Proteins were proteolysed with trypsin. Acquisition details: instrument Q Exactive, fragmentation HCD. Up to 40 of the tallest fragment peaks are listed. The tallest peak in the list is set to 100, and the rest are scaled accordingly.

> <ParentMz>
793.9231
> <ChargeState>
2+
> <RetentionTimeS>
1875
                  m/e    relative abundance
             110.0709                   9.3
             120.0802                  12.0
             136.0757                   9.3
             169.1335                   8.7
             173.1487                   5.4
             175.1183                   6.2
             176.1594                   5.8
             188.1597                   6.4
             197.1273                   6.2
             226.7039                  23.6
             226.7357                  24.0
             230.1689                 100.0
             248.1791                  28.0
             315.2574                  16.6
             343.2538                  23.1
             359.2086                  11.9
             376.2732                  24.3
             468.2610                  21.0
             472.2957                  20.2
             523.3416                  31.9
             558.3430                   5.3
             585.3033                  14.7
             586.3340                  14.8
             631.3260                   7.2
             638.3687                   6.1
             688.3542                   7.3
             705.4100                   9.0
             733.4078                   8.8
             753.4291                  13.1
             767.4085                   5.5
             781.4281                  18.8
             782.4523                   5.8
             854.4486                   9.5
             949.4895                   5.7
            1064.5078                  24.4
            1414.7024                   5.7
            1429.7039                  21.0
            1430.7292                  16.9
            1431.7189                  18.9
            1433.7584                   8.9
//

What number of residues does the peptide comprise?
9 amino acid residues.

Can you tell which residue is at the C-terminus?
Lysine (K)

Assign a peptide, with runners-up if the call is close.
(+229.16)-LENFSEDFK(+229.16)
Confidence: 0.99

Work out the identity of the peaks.
- 120.0802: imm. F
- 230.1689: intact tag
- 315.2574: a1
- 343.2538: b1
- 376.2732: y1
- 472.2957: b2
- 523.3416: y2
- 558.3430: a3
- 586.3340: b3
- 638.3687: y3
- 705.4100: a4
- 733.4078: b4
- 767.4085: y4
- 854.4486: y5
- 949.4895: b6
- 1064.5078: b7